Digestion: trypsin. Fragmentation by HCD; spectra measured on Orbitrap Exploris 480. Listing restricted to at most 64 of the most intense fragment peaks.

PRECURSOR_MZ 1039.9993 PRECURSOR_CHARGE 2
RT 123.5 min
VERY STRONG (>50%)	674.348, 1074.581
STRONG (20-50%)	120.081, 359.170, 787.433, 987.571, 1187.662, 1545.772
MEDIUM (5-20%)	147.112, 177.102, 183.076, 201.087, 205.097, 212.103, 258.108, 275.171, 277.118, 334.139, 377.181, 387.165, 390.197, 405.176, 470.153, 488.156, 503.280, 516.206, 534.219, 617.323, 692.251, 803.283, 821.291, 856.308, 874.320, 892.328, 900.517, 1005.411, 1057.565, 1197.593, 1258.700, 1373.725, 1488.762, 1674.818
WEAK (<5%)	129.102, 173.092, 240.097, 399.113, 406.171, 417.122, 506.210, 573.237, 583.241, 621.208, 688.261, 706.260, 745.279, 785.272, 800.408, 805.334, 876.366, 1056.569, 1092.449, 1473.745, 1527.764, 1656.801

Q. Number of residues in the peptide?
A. 21 residues long.

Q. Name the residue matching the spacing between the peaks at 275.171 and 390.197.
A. Observed difference: 115.026. Matching residue: aspartate (D). Residue mass: 115.027.

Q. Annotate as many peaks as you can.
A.
147.112 → y1 +K
275.171 → y3 +GA
390.197 → y4 +D
503.280 → y5 +L
617.323 → y6 +N
674.348 → y7 +G
787.433 → y8 +L
900.517 → y9 +L
1074.581 → y11 +SS
1187.662 → y12 +I
1258.700 → y13 +A
1373.725 → y14 +D
1488.762 → y15 +D
1545.772 → y16 +G
1674.818 → y17 +E
201.087 → b2 +EA
258.108 → b3 +G
405.176 → b4 +F
534.219 → b5 +E
706.260 → b7 +GD
821.291 → b8 +D
892.328 → b9 +A
1005.411 → b10 +I
1092.449 → b11 +S
129.102 → y1-H2O
1056.569 → y11-H2O
1527.764 → y16-H2O
1656.801 → y17-H2O
183.076 → b2-H2O
240.097 → b3-H2O
387.165 → b4-H2O
516.206 → b5-H2O
573.237 → b6-H2O
688.261 → b7-H2O
803.283 → b8-H2O
874.320 → b9-H2O
173.092 → a2
377.181 → a4
177.102 → internal GF-CO
205.097 → internal GF
277.118 → internal FE
334.139 → internal GFE
417.122 → internal EGDD
120.081 → F immonium

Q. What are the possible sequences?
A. EAGFEGDDAISSLLGNLDGAK
Conf.: confident, 99%